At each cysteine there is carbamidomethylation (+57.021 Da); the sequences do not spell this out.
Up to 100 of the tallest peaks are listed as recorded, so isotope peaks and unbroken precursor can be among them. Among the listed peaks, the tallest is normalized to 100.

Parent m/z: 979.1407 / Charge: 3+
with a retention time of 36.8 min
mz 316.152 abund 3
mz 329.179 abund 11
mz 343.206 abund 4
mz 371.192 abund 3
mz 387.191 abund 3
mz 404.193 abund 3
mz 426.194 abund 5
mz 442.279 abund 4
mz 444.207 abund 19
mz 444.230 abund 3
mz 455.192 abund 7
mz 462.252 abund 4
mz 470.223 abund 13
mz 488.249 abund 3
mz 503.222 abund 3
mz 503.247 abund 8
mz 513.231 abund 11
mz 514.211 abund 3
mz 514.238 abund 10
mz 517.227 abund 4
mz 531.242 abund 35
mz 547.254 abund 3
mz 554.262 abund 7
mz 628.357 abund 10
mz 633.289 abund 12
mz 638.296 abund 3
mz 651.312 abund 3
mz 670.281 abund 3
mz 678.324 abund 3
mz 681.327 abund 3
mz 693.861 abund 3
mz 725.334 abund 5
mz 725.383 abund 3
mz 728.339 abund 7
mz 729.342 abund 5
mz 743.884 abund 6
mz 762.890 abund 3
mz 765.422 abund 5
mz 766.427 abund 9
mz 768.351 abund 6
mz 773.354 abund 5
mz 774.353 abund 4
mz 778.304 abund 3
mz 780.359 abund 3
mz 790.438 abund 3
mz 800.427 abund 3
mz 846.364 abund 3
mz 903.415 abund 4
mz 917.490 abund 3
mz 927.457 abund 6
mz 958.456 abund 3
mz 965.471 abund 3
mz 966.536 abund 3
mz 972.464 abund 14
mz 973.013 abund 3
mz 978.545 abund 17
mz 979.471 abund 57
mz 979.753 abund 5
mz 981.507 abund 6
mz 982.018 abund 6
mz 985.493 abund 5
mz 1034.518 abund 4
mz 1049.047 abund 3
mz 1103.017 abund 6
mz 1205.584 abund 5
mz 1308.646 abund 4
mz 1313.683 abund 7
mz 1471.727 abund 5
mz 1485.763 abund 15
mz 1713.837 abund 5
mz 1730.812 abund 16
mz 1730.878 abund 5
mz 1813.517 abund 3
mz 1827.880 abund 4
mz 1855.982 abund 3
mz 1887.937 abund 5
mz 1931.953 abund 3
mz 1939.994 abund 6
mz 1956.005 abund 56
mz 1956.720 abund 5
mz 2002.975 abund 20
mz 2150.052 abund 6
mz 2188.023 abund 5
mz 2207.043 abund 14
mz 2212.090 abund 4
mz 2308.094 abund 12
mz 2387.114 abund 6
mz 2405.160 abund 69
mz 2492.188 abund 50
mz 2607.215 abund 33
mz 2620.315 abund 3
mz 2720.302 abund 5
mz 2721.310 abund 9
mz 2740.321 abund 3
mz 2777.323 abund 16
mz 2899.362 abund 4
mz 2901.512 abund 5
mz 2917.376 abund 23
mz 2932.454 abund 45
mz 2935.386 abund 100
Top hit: unknown
Precursor neutral mass: 2934.400 Da

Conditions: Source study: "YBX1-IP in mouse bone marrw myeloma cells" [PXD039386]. The origin of the sample is Mus musculus. Conditions of this sample: material: bone marrow myeloma cells; treatment: immunoprecipitation with anti-YBX1 antibody; extract: YBX1 immunoprecipitate, in-gel trypsin digest. Protein digestion was performed with trypsin. The instrument was Q Exactive HF, and the fragmentation method was CID.